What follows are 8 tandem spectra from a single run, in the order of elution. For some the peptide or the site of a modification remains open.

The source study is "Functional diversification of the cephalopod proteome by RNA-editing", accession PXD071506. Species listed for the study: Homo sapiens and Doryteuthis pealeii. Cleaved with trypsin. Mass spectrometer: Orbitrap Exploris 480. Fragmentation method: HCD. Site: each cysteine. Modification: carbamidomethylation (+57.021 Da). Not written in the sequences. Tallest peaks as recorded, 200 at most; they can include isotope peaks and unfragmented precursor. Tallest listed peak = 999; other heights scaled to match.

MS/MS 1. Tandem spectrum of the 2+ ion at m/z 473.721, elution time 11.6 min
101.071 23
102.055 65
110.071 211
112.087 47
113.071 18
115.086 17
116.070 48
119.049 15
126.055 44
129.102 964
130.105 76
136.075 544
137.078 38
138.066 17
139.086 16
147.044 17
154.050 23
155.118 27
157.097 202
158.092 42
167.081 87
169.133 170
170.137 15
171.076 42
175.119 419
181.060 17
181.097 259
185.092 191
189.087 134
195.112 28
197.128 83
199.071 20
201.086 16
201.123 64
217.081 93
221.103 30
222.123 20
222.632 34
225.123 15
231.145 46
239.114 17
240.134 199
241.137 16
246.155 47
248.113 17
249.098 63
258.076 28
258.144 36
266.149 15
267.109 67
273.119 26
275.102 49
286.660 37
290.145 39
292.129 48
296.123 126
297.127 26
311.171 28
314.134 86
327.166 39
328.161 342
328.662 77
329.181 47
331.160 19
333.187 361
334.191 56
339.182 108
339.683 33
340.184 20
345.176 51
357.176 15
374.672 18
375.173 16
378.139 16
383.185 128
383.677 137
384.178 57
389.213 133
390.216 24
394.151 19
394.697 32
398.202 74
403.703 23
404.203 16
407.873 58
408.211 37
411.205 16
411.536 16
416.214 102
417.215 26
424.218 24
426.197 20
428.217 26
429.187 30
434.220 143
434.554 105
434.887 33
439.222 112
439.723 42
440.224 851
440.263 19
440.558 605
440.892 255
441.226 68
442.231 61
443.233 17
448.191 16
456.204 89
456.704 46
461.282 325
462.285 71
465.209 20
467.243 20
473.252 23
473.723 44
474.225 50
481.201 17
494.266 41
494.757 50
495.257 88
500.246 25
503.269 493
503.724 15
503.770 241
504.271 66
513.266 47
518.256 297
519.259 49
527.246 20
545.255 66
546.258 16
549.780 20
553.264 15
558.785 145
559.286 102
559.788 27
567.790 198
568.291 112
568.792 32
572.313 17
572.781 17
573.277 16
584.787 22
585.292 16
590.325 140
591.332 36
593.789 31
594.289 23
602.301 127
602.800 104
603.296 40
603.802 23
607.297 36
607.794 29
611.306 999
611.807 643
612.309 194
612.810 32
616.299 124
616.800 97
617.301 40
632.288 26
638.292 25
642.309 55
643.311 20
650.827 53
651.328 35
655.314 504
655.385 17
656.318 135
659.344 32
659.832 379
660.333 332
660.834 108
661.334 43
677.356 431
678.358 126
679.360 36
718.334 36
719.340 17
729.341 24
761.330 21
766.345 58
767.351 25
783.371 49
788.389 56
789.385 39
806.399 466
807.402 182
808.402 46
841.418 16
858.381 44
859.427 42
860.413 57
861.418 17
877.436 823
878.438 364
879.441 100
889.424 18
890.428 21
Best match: YQHEVDR
Confidence: 95%
Molecular formula: C40H59N13O14; Calculated monoisotopic mass: 945.4304 Da; Intensity explained: 19%; Order not shown by the fragments: none
What each peak is:
175.119	y(1)
290.145	y(2)
389.213	y(3)
518.256	y(4)
655.314	y(5)
328.161	y(5)++
783.371	y(6)
292.129	b(2)
429.187	b(3)
158.092	y(1)-NH3
273.119	y(2)-NH3
500.246	y(4)-H2O
638.292	y(5)-NH3
766.345	y(6)-NH3
383.185	y(6)-H2O++
383.677	y(6)-NH3++
275.102	b(2)-NH3
465.209	precursor-NH3++
473.723	precursor++
481.201	HEVD internal
101.071	imm Q
102.055	imm E
110.071	imm H
112.087	imm R-NH3
136.075	imm Y
137.078	imm Y iso1
328.662	y(5)++ iso1
384.178	y(6)-NH3++ iso1
390.216	y(3) iso1
474.225	precursor++ iso1
519.259	y(4) iso1
656.318	y(5) iso1
767.351	y(6)-NH3 iso1

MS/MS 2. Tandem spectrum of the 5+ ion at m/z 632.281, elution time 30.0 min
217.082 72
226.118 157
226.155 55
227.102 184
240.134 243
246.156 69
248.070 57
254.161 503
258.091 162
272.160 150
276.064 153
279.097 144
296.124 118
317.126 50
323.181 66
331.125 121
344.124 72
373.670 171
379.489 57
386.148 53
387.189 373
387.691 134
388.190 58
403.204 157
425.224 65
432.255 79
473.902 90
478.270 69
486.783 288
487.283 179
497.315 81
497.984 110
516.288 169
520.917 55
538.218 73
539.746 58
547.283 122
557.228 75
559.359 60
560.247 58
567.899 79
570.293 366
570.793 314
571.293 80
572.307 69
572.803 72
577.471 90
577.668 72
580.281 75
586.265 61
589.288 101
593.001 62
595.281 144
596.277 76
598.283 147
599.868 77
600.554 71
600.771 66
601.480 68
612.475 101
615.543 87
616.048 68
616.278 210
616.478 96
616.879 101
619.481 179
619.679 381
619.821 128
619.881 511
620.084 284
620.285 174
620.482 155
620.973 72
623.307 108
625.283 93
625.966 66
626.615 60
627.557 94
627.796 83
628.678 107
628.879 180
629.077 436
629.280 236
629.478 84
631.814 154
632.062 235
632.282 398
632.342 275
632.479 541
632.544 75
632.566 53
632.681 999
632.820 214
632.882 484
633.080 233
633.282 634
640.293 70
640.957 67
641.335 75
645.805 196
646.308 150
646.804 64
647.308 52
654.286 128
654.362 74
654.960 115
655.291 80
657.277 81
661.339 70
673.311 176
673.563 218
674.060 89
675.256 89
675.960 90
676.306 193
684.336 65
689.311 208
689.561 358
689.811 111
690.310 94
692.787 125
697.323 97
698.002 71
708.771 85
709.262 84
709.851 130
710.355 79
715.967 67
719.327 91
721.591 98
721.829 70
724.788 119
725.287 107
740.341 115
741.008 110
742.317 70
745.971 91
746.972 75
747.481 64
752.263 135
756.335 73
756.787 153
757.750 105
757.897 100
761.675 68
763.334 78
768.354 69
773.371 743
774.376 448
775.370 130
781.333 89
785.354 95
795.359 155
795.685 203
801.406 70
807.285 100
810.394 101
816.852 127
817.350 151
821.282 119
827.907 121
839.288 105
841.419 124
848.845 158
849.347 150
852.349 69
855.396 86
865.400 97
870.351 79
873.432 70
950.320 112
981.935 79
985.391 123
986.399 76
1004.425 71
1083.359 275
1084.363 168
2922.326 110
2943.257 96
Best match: CDKPCITEKGNM[Oxidation]CEKTCQKPCLNGGR
Confidence: 90%
Molecular formula: C123H209N41O44S6; Calculated monoisotopic mass: 3156.3701 Da; Intensity explained: 33%; Order not shown by the fragments: C1-D2, K3-C5, G10-E14, T16-K19, P20-C21, N23-R26
What each peak is:
403.204	y(4)
516.288	y(5)
773.371	y(7)
387.189	y(7)++
645.805	y(11)++
709.851	y(12)++
675.960	y(17)+++
761.675	y(19)+++
795.359	y(20)+++
276.064	b(2)
331.125	b(5)++
1004.425	b(8)
870.351	b(14)++
386.148	b(3)-H2O
586.265	b(10)-H2O++
248.070	a(2)
619.481	precursor-CH4SO^5
628.678	precursor-H2O^5
628.879	precursor-NH3^5
632.282	precursor^5
387.691	y(7)++ iso1
388.190	y(7)++ iso2
619.679	precursor-CH4SO^5 iso1
619.881	precursor-CH4SO^5 iso2
620.084	precursor-CH4SO^5 iso3
629.077	precursor-NH3^5 iso1
629.280	precursor-NH3^5 iso2
629.478	precursor-NH3^5 iso3
632.479	precursor^5 iso1
632.681	precursor^5 iso2
632.882	precursor^5 iso3
646.308	y(11)++ iso1
646.804	y(11)++ iso2
647.308	y(11)++ iso3
710.355	y(12)++ iso1
774.376	y(7) iso1

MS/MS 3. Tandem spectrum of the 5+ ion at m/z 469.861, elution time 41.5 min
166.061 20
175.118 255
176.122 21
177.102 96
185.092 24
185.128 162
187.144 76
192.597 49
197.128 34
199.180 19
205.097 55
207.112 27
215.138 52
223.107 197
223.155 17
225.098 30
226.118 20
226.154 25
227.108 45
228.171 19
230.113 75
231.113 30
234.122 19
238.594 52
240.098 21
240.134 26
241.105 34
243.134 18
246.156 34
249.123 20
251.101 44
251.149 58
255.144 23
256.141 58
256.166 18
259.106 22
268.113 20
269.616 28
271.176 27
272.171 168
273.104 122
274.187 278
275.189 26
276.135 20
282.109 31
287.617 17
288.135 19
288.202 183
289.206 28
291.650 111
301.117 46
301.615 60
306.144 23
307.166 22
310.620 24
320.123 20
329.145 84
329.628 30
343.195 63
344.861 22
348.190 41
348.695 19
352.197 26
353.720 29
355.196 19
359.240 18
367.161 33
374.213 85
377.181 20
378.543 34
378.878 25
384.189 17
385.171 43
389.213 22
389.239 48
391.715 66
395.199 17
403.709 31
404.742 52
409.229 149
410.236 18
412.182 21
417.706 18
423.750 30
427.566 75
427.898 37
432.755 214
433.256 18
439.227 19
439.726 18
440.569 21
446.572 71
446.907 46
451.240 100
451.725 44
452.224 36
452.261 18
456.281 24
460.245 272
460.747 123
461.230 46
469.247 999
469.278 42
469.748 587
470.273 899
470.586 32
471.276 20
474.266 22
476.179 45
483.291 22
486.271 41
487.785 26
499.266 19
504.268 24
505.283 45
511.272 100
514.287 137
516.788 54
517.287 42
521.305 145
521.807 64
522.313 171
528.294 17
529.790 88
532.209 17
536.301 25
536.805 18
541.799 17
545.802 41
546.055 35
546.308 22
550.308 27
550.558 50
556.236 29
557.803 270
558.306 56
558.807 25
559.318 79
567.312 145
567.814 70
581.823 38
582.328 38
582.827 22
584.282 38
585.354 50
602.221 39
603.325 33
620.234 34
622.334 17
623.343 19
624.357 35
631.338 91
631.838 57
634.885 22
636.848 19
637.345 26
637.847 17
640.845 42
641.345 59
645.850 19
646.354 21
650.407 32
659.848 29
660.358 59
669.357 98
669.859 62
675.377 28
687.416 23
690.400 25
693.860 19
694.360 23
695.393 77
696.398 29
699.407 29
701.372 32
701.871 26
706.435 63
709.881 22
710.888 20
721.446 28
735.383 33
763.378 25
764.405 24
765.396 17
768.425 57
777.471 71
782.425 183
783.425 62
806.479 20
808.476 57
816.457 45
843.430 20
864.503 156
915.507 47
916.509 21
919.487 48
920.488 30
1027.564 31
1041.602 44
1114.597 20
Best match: none found

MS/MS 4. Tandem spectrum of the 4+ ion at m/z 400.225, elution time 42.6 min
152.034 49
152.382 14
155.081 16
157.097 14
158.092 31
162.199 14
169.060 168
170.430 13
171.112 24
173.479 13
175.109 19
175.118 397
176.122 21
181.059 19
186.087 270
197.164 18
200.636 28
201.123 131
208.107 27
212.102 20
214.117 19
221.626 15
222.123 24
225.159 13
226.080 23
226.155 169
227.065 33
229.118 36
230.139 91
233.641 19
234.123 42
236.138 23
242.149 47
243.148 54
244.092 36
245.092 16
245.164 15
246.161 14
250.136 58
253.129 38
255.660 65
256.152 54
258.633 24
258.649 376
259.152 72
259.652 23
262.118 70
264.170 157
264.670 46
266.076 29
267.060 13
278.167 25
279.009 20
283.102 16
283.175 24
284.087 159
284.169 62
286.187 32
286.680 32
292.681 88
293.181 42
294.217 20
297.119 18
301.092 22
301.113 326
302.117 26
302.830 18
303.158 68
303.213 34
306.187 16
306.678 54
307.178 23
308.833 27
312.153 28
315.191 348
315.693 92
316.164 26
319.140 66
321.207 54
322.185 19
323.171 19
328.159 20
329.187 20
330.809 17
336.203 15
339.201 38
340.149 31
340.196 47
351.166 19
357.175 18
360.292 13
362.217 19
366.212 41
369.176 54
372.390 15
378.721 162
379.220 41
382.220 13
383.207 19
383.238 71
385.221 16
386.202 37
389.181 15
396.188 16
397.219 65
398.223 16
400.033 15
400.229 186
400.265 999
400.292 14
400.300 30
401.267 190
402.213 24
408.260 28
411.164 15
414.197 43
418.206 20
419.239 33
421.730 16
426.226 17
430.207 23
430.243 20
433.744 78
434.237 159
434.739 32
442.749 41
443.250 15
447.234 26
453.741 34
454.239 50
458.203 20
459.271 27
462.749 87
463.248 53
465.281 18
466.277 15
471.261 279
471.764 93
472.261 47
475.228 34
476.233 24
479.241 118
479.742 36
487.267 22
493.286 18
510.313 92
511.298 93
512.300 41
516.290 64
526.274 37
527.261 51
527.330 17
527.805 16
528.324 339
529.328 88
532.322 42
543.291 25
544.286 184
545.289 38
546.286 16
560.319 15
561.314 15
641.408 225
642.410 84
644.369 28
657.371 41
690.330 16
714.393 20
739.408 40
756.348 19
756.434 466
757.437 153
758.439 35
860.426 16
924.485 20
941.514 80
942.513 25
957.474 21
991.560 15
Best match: not identified

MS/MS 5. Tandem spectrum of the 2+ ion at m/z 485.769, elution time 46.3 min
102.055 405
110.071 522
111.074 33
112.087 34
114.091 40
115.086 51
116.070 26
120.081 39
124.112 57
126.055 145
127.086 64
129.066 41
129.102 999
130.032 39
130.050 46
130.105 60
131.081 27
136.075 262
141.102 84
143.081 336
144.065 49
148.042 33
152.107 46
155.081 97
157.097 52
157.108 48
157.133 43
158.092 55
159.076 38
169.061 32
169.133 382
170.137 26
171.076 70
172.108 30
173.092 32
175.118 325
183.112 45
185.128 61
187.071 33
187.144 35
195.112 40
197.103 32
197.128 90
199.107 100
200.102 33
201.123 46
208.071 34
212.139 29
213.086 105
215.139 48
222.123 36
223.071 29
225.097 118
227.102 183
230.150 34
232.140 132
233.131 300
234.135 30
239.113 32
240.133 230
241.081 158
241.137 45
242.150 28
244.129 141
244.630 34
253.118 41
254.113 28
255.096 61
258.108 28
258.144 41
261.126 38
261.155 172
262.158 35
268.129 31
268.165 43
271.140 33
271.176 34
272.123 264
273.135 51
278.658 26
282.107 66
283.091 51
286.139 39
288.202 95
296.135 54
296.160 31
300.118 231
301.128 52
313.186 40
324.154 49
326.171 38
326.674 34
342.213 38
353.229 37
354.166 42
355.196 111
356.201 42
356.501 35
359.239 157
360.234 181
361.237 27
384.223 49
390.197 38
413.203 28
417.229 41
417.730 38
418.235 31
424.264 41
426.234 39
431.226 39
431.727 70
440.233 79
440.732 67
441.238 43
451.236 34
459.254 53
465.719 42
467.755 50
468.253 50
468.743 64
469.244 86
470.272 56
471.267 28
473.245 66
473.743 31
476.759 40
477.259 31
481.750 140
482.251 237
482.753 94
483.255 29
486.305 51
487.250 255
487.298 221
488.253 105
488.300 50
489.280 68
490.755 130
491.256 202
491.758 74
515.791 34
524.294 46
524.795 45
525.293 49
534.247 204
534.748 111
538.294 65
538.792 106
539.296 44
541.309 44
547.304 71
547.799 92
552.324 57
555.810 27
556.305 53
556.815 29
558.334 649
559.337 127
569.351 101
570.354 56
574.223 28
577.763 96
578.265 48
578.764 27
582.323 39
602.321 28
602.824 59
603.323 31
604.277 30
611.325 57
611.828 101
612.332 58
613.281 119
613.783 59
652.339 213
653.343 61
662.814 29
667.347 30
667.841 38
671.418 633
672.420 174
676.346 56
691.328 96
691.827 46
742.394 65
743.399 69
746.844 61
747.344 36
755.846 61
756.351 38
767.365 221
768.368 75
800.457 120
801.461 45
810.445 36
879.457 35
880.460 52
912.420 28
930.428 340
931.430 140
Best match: none found

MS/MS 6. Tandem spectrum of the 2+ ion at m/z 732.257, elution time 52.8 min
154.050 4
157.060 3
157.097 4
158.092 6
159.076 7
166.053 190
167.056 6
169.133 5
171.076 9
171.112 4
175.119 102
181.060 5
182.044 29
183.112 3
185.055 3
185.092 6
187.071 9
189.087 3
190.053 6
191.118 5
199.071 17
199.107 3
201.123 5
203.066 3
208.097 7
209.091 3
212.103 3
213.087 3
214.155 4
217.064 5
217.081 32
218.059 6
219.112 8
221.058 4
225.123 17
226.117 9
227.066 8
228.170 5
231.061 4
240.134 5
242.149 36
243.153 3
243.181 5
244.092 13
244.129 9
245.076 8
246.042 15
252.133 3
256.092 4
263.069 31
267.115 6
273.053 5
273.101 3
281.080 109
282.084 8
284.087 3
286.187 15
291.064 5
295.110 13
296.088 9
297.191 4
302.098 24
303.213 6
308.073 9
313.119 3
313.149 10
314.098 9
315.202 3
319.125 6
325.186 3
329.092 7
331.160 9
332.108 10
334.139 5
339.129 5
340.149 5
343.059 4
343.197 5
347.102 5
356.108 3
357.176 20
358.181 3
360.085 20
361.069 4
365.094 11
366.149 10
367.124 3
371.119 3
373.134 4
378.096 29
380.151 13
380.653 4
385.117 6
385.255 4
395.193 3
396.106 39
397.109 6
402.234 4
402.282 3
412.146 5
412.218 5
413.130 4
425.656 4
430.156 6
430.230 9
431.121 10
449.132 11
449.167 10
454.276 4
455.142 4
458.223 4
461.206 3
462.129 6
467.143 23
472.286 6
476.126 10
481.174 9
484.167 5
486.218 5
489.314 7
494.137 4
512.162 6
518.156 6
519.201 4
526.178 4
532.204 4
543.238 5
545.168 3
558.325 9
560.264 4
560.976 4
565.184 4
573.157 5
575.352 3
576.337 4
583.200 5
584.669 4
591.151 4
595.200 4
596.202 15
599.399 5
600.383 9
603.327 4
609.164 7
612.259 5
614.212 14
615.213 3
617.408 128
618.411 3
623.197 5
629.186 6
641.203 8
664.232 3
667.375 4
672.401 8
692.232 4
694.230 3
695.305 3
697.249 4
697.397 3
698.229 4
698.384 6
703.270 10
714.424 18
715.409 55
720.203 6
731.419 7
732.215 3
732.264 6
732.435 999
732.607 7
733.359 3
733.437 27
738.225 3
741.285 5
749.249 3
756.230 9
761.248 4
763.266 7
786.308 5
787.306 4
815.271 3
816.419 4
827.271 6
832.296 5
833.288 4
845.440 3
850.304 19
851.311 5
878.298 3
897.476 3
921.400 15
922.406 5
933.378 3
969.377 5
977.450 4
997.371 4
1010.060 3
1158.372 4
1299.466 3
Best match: LQDEGCM[Oxidation]FADDM[Oxidation]
Confidence: 98%
Molecular formula: C57H86N14O25S3; Calculated monoisotopic mass: 1462.5051 Da; Intensity explained: 28%; Order not shown by the fragments: L1-Q2
What each peak is:
166.053	y(1)
281.080	y(2)
396.106	y(3)
467.143	y(4)
614.212	y(5)
761.248	y(6)
242.149	b(2)
357.176	b(3)
486.218	b(4)
543.238	b(5)
703.270	b(6)
850.304	b(7)
997.371	b(8)
217.081	y(2)-CH4SO
263.069	y(2)-H2O
332.108	y(3)-CH4SO
378.096	y(3)-H2O
449.132	y(4)-H2O
596.202	y(5)-H2O
697.249	y(6)-CH4SO
1158.372	y(10)-CH4SO
225.123	b(2)-NH3
340.149	b(3)-NH3
786.308	b(7)-CH4SO
832.296	b(7)-H2O
933.378	b(8)-CH4SO
214.155	a(2)
458.223	a(4)
969.377	a(8)
284.087	DEG-H2O internal
302.098	DEG internal
329.092	EGC-H2O internal
334.139	FAD internal
347.102	EGC internal
365.094	GCM[Oxidation] internal
366.149	M[Oxidation]FA internal
373.134	QDE internal
430.156	QDEG internal
449.167	FADD internal
455.142	CM[Oxidation]F internal
462.129	DEGC internal
481.174	M[Oxidation]FAD internal
494.137	EGCM[Oxidation] internal
512.162	GCM[Oxidation]F internal
526.178	CM[Oxidation]FA internal
167.056	y(1) iso1
243.153	b(2) iso1
282.084	y(2) iso1
358.181	b(3) iso1
397.109	y(3) iso1
615.213	y(5) iso1
787.306	b(7)-CH4SO iso1
851.311	b(7) iso1

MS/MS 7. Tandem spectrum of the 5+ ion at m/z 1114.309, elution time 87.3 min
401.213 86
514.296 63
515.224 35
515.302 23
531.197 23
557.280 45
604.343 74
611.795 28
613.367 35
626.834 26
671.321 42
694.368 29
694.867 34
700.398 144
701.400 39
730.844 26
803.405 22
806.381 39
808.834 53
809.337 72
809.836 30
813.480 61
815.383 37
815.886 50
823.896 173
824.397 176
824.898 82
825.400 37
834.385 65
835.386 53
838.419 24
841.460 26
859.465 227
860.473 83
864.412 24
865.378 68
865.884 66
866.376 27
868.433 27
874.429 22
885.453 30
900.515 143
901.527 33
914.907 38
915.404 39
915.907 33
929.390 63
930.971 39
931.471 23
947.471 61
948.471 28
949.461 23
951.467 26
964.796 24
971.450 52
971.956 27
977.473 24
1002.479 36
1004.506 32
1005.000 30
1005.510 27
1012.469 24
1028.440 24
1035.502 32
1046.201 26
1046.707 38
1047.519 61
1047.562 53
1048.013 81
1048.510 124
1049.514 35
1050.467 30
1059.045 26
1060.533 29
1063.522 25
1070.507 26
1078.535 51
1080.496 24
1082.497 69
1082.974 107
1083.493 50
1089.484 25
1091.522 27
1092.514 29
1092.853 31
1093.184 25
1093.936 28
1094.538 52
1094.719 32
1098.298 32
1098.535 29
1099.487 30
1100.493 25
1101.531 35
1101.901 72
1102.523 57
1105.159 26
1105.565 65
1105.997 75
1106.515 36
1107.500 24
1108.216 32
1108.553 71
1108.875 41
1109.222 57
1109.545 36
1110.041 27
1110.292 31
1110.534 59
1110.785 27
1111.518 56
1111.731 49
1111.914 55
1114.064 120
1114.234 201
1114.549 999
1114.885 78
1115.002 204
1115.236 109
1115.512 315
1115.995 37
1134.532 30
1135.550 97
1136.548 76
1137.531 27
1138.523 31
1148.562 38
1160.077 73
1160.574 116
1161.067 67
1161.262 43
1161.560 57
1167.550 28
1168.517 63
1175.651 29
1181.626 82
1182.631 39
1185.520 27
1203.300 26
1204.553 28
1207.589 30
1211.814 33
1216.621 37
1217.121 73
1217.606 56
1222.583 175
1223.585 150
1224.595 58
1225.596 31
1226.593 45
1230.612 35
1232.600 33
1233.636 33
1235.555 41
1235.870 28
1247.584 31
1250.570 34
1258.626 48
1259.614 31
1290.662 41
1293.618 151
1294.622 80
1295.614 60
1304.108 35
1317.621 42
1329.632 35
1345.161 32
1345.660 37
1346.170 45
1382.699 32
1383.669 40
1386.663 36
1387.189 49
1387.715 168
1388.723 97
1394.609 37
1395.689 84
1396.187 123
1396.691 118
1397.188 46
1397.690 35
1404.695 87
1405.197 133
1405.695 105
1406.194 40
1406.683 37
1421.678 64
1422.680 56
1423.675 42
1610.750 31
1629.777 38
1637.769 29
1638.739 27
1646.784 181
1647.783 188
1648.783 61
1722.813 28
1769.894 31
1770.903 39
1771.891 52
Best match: none found

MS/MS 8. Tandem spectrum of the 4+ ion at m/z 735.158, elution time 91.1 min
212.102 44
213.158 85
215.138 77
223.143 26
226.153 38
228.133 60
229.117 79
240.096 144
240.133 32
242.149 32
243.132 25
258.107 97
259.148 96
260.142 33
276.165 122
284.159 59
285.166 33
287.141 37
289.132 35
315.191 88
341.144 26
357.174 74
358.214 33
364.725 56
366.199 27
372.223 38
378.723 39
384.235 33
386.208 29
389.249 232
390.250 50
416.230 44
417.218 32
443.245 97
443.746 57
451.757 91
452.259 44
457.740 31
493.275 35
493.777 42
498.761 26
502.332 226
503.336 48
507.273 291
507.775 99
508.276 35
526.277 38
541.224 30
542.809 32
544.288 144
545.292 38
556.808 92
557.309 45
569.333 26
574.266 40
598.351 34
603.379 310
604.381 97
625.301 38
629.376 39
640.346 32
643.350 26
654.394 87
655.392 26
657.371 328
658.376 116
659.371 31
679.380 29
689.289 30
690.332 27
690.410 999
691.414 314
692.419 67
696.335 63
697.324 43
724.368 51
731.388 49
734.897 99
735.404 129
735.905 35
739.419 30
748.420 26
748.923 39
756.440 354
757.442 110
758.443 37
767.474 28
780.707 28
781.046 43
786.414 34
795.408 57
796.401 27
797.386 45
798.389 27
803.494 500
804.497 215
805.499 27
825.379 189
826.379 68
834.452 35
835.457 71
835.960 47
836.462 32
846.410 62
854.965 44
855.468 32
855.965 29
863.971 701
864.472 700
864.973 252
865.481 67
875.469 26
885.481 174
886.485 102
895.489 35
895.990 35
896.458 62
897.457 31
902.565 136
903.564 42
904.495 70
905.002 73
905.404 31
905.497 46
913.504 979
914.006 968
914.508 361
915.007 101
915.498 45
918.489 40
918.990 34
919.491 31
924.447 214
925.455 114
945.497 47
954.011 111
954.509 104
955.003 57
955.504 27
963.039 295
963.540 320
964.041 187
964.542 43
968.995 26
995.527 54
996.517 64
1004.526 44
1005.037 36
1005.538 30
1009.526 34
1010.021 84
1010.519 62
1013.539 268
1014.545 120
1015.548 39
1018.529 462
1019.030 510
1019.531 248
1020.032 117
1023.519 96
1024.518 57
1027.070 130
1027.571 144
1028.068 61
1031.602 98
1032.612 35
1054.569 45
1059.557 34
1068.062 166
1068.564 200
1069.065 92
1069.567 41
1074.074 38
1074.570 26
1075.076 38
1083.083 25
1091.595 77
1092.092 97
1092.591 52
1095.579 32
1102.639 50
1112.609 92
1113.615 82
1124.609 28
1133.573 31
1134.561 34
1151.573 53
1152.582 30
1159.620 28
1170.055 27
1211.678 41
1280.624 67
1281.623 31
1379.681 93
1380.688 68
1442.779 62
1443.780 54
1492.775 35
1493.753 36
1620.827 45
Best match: VGMKQIVEQVVGARPNEAEVLSTILTR
Confidence: 99%
Molecular formula: C127H221N37O40S; Calculated monoisotopic mass: 2936.6117 Da; Intensity explained: 80%; Order not shown by the fragments: V1-K4, A13-R14, P15-E17, T26-R27
What each peak is:
276.165	y(2)
389.249	y(3)
502.332	y(4)
603.379	y(5)
690.410	y(6)
803.494	y(7)
902.565	y(8)
1031.602	y(9)
1102.639	y(10)
1442.779	y(13)
835.457	y(15)++
863.971	y(16)++
913.504	y(17)++
963.039	y(18)++
1027.070	y(19)++
1091.595	y(20)++
416.230	b(4)
544.288	b(5)
657.371	b(6)
756.440	b(7)
378.723	b(7)++
885.481	b(8)
443.245	b(8)++
1013.539	b(9)
507.273	b(9)++
1112.609	b(10)
556.808	b(10)++
1211.678	b(11)
748.420	b(14)++
918.489	b(17)++
954.011	b(18)++
1018.529	b(19)++
1068.062	b(20)++
1124.609	b(21)++
372.223	y(3)-NH3
854.965	y(16)-H2O++
904.495	y(17)-H2O++
1083.083	y(20)-NH3++
526.277	b(5)-H2O
640.346	b(6)-NH3
739.419	b(7)-NH3
995.527	b(9)-H2O
996.517	b(9)-NH3
498.761	b(9)-NH3++
1095.579	b(10)-NH3
945.497	b(18)-NH3++
1009.526	b(19)-H2O++
1010.021	b(19)-NH3++
1059.557	b(20)-NH3++
260.142	a(3)
629.376	a(6)
212.102	PN internal
213.158	IV internal
215.138	TI internal
228.133	QV internal
229.117	VE internal
240.096	EQ-H2O internal
242.149	QI internal
258.107	EQ internal
285.166	GAR internal
341.144	PNE internal
357.174	VEQ internal
384.235	VGAR internal
541.224	PNEAE internal
390.250	y(3) iso1
443.746	b(8)++ iso1
503.336	y(4) iso1
507.775	b(9)++ iso1
508.276	b(9)++ iso2
545.292	b(5) iso1
557.309	b(10)++ iso1
604.381	y(5) iso1
658.376	b(6) iso1
691.414	y(6) iso1
692.419	y(6) iso2
748.923	b(14)++ iso1
757.442	b(7) iso1
758.443	b(7) iso2
804.497	y(7) iso1
805.499	y(7) iso2
835.960	y(15)++ iso1
836.462	y(15)++ iso2
855.468	y(16)-H2O++ iso1
855.965	y(16)-H2O++ iso2
864.472	y(16)++ iso1
864.973	y(16)++ iso2
865.481	y(16)++ iso3
886.485	b(8) iso1
903.564	y(8) iso1
905.002	y(17)-H2O++ iso1
905.497	y(17)-H2O++ iso2
914.006	y(17)++ iso1
914.508	y(17)++ iso2
915.007	y(17)++ iso3
918.990	b(17)++ iso1
919.491	b(17)++ iso2
954.509	b(18)++ iso1
955.003	b(18)++ iso2
955.504	b(18)++ iso3
963.540	y(18)++ iso1
964.041	y(18)++ iso2
964.542	y(18)++ iso3
1010.519	b(19)-NH3++ iso1
1014.545	b(9) iso1
1015.548	b(9) iso2
1019.030	b(19)++ iso1
1019.531	b(19)++ iso2
1020.032	b(19)++ iso3
1027.571	y(19)++ iso1
1028.068	y(19)++ iso2
1032.612	y(9) iso1
1068.564	b(20)++ iso1
1069.065	b(20)++ iso2
1069.567	b(20)++ iso3
1092.092	y(20)++ iso1
1092.591	y(20)++ iso2
1113.615	b(10) iso1
1443.780	y(13) iso1